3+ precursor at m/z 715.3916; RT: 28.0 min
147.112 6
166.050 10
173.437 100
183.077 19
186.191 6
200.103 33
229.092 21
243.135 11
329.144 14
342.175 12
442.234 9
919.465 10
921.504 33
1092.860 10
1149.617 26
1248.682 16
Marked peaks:
- y1, 147.112
- b2-NH3, 183.077
- b2, 200.103
- int NN, 229.092
- int EL, 243.135
- b3, 329.144
- int INN, 342.175
- b4, 442.234
- y8, 921.504
- y10, 1149.617
- y11, 1248.682
Best hit: AQELINNIVVEPEVGKTYK
How sure: high, 90%
PTMs: none | Molecular formula: C96H158N24O31 | Intensity explained: 59% | Cleavages seen: 7 of 18 | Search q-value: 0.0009 | Protein: Polyribonucleotide nucleotidyltransferase (pnp, Q18BI4) | Position in protein: 610-628 | Observed mass: 2143.153 Da

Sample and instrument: Material from Clostridioides difficile 630 was analysed. RNA-binding proteins of Clostridium difficile strain 630 were captured from cell lysate with biotinylated bait RNAs on streptavidin beads and identified by mass spectrometry. The digest was prepared with trypsin. Instrument used: Orbitrap Fusion. Fragmentation used: HCD.